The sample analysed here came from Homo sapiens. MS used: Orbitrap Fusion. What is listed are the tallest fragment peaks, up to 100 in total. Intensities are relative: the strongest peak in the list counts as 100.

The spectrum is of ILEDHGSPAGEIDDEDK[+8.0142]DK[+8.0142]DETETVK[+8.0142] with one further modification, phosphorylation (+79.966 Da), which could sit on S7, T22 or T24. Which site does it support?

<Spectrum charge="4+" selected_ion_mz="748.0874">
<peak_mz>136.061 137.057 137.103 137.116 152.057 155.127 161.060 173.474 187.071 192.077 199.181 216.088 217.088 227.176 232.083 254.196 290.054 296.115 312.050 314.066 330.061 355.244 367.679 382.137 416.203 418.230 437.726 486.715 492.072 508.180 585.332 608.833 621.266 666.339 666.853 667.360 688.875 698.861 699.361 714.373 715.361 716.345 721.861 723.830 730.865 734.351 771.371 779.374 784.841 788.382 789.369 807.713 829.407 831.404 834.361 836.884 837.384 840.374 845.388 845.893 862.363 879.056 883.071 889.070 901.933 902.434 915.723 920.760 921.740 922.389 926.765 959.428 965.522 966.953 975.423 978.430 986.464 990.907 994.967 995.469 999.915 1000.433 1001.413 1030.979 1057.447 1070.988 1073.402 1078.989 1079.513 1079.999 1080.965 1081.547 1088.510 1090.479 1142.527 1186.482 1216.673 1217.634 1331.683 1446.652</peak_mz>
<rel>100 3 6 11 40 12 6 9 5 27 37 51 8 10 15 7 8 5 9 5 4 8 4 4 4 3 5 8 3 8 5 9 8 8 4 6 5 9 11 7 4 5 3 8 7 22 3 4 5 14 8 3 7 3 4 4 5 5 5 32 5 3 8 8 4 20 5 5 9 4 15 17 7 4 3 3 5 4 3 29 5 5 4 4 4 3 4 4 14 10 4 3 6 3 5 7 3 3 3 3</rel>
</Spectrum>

What is seen for y14^2+ at 845.893, y17^2+ at 995.469 and y19^2+ at 1079.513 fits S7 and does not fit T22. Take y14^2+ at 845.893, y17^2+ at 995.469 and y19^2+ at 1079.513: this evidence fits S7 and not T24. The modification resides on S7; written in full, ILEDHGS[+79.9663]PAGEIDDEDK[+8.0142]DK[+8.0142]DETETVK[+8.0142].

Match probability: 0.99
Labelled peaks: y1-18 at 137.116 | y1 at 155.127 | int(GE) at 187.071 | a2 at 199.181 | b2 at 227.176 | y2 at 254.196 | y3 at 355.244 | b7-98^2+ at 367.679 | int(EDH) at 382.137 | b8-98^2+ at 416.203 | y5 at 585.332 | y10^2+ at 608.833 | y11^2+ at 666.339 | y6 at 714.373 | y12-18^2+ at 721.861 | y12^2+ at 730.865 | b7-98 at 734.351 | y13-18^2+ at 779.374 | y13^2+ at 788.382 | y7 at 829.407 | b8-98 at 831.404 | y14-18^2+ at 836.884 | y14-17^2+ at 837.384 | y22^3+ at 840.374 | y14^2+ at 845.893 | b23^3+ at 879.056 | y15^2+ at 902.434 | y24^3+ at 921.740 | y25^3+ at 959.428 | y8 at 965.522 | y16^2+ at 966.953 | y17-18^2+ at 986.464 | y17^2+ at 995.469 | b9 at 1000.433 | y18^2+ at 1030.979 | b10 at 1057.447 | y19-17^2+ at 1070.988 | y19^2+ at 1079.513 | y19^2+ iso1 at 1079.999 | b19^2+ at 1080.965 | b11-98 at 1088.510 | y21-98^2+ at 1142.527 | b11 at 1186.482 | y10 at 1216.673 | y11 at 1331.683